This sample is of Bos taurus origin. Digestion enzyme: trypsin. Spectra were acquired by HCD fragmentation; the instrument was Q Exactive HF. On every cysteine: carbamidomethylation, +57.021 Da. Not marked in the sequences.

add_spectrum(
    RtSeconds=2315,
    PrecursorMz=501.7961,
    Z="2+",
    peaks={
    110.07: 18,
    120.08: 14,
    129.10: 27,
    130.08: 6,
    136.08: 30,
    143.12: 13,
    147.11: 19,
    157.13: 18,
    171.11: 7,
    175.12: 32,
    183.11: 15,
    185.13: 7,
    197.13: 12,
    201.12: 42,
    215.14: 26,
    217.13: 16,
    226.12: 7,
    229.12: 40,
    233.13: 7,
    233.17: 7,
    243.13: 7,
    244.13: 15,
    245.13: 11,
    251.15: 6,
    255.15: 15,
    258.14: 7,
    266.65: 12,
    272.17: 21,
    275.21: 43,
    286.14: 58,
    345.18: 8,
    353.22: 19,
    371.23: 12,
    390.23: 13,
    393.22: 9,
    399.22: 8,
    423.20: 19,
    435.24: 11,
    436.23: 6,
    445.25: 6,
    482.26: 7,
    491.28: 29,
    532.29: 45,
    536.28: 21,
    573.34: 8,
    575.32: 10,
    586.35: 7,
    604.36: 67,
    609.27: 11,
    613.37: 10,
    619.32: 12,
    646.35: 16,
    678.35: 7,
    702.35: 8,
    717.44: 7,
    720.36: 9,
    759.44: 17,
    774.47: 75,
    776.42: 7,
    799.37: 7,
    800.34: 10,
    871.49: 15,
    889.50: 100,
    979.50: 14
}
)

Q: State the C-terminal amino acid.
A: K, lysine.

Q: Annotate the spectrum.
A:
- 129.10: y1-H2O
- 130.08: y1-NH3
- 143.12: internal-GI-CO
- 147.11: y1
- 171.11: internal-GI
- 197.13: internal-LT-H2O
- 201.12: a2
- 215.14: internal-LT
- 229.12: b2
- 244.13: internal-DK
- 258.14: a3
- 275.21: y2
- 286.14: b3
- 345.18: internal-TDK
- 371.23: a4
- 390.23: y3
- 399.22: b4
- 491.28: y4
- 604.36: y5
- 717.44: y6
- 774.47: y7
- 871.49: y8-H2O
- 889.50: y8

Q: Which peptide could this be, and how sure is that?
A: IDGILTDKK (confidence 99%)